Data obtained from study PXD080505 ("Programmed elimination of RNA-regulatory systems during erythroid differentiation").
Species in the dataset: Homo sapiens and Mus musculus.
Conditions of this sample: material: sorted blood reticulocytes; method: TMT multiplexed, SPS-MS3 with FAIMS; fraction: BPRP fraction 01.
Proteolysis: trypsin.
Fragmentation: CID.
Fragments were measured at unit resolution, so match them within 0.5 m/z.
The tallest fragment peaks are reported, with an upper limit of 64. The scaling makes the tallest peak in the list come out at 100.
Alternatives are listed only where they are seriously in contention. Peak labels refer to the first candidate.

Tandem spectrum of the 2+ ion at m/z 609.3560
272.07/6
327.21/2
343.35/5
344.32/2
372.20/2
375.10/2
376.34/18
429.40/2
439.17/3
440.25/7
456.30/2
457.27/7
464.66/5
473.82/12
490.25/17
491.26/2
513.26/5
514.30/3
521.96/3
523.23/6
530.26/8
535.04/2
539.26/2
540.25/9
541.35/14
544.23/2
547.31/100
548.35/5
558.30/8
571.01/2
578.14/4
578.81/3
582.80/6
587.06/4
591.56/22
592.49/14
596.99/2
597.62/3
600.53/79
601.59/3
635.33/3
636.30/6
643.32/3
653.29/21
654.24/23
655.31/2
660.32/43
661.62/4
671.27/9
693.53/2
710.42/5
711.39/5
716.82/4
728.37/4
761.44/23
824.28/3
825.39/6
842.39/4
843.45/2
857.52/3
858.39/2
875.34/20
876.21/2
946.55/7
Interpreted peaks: 376.34 = y1, 490.25 = y2, 547.31 = y3, 660.32 = y4, 761.44 = y5, 875.34 = y6, 946.55 = y7, 473.82 = y7++, 272.07 = b3, 343.35 = b4, 457.27 = b5, 558.30 = b6, 671.27 = b7, 728.37 = b8, 842.39 = b9, 857.52 = y6-H2O, 439.17 = b5-H2O, 440.25 = b5-NH3, 540.25 = b6-H2O, 541.35 = b6-NH3, 653.29 = b7-H2O, 654.24 = b7-NH3, 710.42 = b8-H2O, 711.39 = b8-NH3, 825.39 = b9-NH3, 600.53 = precursor-H2O++, 491.26 = y2 iso1, 548.35 = y3 iso1, 655.31 = b7-NH3 iso1, 843.45 = b9 iso1, 876.21 = y6 iso1
Top candidate: TGIANTLGNK(tmt), high, 99%
Chemical formula: C49[13C]4H93N14[15N]O17 | Monoisotopic mass: 1216.6978 Da | Precursor mass error: -0.3 ppm | Intensity explained: 77% | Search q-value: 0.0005